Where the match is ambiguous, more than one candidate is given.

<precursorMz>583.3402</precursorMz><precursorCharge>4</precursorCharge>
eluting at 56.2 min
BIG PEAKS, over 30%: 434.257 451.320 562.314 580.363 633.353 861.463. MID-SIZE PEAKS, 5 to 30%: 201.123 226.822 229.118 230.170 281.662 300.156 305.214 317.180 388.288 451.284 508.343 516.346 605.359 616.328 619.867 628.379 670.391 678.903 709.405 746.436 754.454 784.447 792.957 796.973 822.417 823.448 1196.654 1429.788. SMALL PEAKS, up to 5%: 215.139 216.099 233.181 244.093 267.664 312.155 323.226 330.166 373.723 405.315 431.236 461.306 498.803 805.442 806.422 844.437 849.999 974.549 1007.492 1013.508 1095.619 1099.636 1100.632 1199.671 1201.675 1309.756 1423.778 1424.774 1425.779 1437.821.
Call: [TMTpro]-EQALDITK[TMTpro]NEEK[TMTpro] (possible); alternatively [TMTpro]-EQALDLTK[TMTpro]NEEK[TMTpro] (possible)
Leucine and isoleucine cannot be told apart here.
Annotated peaks, assuming the first: b3+ at 633.353 | b5+ at 861.463 | b2+ at 562.314 | y1+ at 451.320 | y2+ at 580.363 | b1+ at 434.257 | tag ion at 305.214 | y6++ at 678.903 | y4+ at 823.448 | y5++ at 628.379 | b4+ at 746.436 | y8++ at 792.957 | y3+ at 709.405 | a3+ at 605.359 | int(LD-CO) at 201.123 | int(LD) at 229.118 | y6-NH3++ at 670.391 | b8++ at 754.454 | y8-NH3++ at 784.447 | y5-NH3++ at 619.867 | b3-NH3+ at 616.328 | int(ALD) at 300.156 | y4-NH3+ at 806.422 | b6+ at 974.549 | int(DIT) at 330.166 | int(NE) at 244.093 | int(DIT-H2O) at 312.155 | y4-H2O+ at 805.442 | b5-NH3+ at 844.437 | int(IT) at 215.139 | int(NE-CO) at 216.099

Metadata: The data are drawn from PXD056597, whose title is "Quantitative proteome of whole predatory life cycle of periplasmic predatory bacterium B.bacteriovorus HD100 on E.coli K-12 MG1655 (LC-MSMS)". The sample was prepared from Bdellovibrio bacteriovorus HD100. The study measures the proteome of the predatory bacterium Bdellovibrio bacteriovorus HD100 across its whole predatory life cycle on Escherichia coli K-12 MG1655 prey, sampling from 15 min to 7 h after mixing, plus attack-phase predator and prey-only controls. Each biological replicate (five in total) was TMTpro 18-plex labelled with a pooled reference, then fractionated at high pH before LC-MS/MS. Sample conditions: strain: HD100 and K-12 MG1655; material: cell pellet; genotype: wild type; medium: Ca/HEPES buffer. For digestion, trypsin was used. Spectra were acquired on Orbitrap Fusion Lumos.